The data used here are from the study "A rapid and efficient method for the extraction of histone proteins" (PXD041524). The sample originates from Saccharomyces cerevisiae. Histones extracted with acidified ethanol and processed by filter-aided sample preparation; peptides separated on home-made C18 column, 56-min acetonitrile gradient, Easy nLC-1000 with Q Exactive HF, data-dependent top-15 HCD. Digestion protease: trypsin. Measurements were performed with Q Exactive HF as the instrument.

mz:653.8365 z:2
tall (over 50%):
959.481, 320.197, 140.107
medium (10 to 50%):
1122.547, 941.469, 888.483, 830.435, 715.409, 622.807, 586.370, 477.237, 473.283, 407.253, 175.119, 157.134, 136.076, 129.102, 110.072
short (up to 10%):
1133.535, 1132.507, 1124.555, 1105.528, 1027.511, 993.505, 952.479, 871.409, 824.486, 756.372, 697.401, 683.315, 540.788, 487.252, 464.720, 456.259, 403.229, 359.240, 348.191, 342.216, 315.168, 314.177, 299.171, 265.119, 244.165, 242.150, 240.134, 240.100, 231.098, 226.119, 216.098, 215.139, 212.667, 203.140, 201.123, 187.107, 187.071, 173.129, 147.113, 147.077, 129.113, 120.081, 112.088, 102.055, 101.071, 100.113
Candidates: {"K(prop)YEDEINK(prop)R": "probable"}
Elemental formula: C57H91N15O20 | Calculated mass: 1305.6565 Da | Backbone bonds with an ion: 8 of 8 | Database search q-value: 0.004 | Observed mass: 1305.658 Da | Order not fixed by the main ion series: none
Fragment assignments:
* 175.119 = y1
* 359.240 = y2
* 473.283 = y3
* 586.370 = y4
* 715.409 = y5
* 830.435 = y6
* 959.481 = y7
* 1122.547 = y8
* 348.191 = b2
* 477.237 = b3
* 342.216 = y2-NH3
* 456.259 = y3-NH3
* 697.401 = y5-H2O
* 941.469 = y7-H2O
* 1105.528 = y8-NH3
* 157.134 = a1
* 320.197 = a2
* 299.171 = internal-NK(prop)
* 102.055 = imm E
* 112.088 = imm R-NH3
* 129.113 = imm R
* 136.076 = imm Y